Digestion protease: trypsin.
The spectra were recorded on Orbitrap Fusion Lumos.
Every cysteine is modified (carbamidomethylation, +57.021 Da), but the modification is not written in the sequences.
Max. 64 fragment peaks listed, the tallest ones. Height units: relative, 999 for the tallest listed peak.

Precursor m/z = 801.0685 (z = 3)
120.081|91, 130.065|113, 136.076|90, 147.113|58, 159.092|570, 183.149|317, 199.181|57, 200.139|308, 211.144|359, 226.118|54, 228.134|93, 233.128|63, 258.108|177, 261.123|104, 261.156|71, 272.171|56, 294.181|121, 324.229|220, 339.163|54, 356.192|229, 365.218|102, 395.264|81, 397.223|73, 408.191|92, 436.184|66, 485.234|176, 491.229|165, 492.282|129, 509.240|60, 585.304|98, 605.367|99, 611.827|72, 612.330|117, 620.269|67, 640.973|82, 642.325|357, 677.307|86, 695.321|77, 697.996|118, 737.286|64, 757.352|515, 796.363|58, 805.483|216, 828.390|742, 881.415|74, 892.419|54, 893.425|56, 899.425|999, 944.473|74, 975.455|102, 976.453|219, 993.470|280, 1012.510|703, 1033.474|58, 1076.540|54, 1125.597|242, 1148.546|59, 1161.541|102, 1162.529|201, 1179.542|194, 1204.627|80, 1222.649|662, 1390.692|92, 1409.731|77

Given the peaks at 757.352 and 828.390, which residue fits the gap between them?
The interval measures 71.038 and matches alanine (A), residue mass 71.037.

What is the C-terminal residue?
K = lysine.

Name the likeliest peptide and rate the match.
#1 NLQEPYFTWPLIAADGGYAFK, confident

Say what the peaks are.
F immonium (120.081), Y immonium (136.076), y1 (147.113), W immonium (159.092), internal PL-CO (183.149), a2 (200.139), internal PL (211.144), b2 (228.134), internal PY-CO (233.128), internal QE (258.108), internal PY (261.123), y2 (294.181), internal PLI (324.229), b3-NH3 (339.163), b3 (356.192), y3 (365.218), internal PLIA (395.264), internal WPL (397.223), internal PYF (408.191), b4 (485.234), internal PYFT (509.240), y5 (585.304), y12++ (611.827), y6 (642.325), internal PYFTW (695.321), y7 (757.352), y8 (828.390), y9-H2O (881.415), b7 (892.419), b7 isotope (893.425), y9 (899.425), b8-H2O (975.455), b8 (993.470), y10 (1012.510), y11 (1125.597), b9-H2O (1161.541), b9-NH3 (1162.529), b9 (1179.542), y12-H2O (1204.627), y12 (1222.649)

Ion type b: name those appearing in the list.
b2, b3, b4, b7, b8 and b9.

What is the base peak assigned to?
The identity of the m/z 899.425 peak is y9: the last 9 residues (AADGGYAFK), charge 1+.

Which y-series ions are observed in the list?
y1, y2, y3, y5, y6, y7, y8, y9, y10, y11 and y12.

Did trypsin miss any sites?
Zero.